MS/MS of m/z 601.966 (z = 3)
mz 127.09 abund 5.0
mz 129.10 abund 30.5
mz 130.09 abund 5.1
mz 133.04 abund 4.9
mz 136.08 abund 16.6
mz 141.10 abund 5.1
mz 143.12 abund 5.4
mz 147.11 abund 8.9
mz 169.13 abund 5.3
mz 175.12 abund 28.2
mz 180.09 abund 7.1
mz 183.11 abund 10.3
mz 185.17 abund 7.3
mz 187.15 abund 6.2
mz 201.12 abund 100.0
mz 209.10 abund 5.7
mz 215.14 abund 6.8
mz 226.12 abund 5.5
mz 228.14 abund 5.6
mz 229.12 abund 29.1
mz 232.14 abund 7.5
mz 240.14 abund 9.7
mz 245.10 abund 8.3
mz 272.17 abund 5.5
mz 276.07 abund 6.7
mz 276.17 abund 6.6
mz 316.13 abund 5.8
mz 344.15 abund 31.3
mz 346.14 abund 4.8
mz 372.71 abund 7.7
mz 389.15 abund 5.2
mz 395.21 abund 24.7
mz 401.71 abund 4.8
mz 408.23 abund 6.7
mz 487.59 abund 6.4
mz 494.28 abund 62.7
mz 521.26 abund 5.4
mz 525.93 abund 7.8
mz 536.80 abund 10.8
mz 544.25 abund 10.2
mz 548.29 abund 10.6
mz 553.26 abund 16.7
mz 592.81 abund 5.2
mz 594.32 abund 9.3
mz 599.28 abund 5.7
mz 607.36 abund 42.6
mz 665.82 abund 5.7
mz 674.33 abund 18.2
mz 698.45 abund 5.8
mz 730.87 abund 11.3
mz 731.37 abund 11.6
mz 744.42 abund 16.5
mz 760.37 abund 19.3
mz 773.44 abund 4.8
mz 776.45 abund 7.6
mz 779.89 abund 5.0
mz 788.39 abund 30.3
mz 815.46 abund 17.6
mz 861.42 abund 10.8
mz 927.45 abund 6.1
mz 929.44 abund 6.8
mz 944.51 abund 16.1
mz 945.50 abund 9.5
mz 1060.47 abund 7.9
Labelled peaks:
- y1, 175.12
- y2, 232.14
- y3, 395.21
- y4, 494.28
- y5, 607.36
- y6, 744.42
- y6²⁺, 372.71
- y7, 815.46
- y7²⁺, 408.23
- y8, 944.51
- y9²⁺, 536.80
- y10²⁺, 594.32
- y11²⁺, 674.33
- y12²⁺, 730.87
- y12³⁺, 487.59
- y13²⁺, 788.39
- y13³⁺, 525.93
- b2, 229.12
- b3, 344.15
- b9, 1060.47
- b10²⁺, 599.28
- y11-NH3²⁺, 665.82
- a2, 201.12
- AH internal, 209.10
- C[Carbamidomethyl]D internal, 276.07
- DLC[Carbamidomethyl] internal, 389.15
- Imm-C(cam), 133.04
- Imm-Y, 136.08
- y12²⁺ 13C, 731.37
Candidates, best first: {"DLDLC[Carbamidomethyl]DKEAHIVYGR": "high, 99%"}
Chemical formula: C77H122N22O26S; Calculated monoisotopic mass: 1802.8621 Da; Explained intensity: 66%; Backbone bonds with an ion: 13 of 14; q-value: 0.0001; Protein match: Hemelipoglycoprotein, putative (IscW_ISCW012423, B7QGE2); Species: Ixodes scapularis; Observed mass: 1802.876 Da

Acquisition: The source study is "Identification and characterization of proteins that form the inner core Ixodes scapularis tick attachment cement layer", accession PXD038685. The study covers Ixodes scapularis and Oryctolagus cuniculus. Laser-captured cement from skin cryosections extracted in urea buffer, reduced (TCEP), alkylated (iodoacetamide), trypsin-digested in solution; nanoflow reversed-phase C18 LC-MS/MS on Easy NanoLC II with Q Exactive, searched against tick and rabbit proteins. Conditions of this sample: extract: urea protein extract, trypsin digest. Proteins were subjected to digestion with trypsin. The spectra were recorded on Q Exactive HF.